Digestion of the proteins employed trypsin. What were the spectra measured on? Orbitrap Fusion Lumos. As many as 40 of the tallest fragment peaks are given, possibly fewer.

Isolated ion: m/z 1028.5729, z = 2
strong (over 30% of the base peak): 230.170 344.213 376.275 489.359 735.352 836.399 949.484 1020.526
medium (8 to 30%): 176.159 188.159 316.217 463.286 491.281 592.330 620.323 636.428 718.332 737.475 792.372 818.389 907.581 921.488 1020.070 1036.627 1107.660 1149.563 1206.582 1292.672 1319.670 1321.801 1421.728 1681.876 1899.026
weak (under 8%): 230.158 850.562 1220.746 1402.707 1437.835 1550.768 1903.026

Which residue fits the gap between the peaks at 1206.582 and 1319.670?
Gap: 113.088 | Match: leucine or isoleucine (L/I) | Residue mass: 113.084

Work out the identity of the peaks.
y1 at 376.275 | y2 at 489.359 | y3 at 636.428 | y4 at 737.475 | y5 at 850.562 | y6 at 907.581 | y7 at 1036.627 | y8 at 1107.660 | y9 at 1220.746 | y10 at 1321.801 | b1 at 344.213 | b2 at 491.281 | b3 at 620.323 | b4 at 735.352 | b5 at 836.399 | b6 at 949.484 | b7 at 1020.526 | b8 at 1149.563 | b9 at 1206.582 | b10 at 1319.670 | b4-NH3 at 718.332 | b5-H2O at 818.389 | b11-H2O at 1402.707 | b12-NH3 at 1550.768 | a1 at 316.217 | a2 at 463.286 | a3 at 592.330 | a6 at 921.488 | intact tag at 230.170

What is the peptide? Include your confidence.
{"(tmt)-NFEDTIAEGLTFIK(tmt)": "99%"}

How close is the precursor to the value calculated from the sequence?
A theoretical m/z of 1028.5720 puts the error at +0.9 ppm.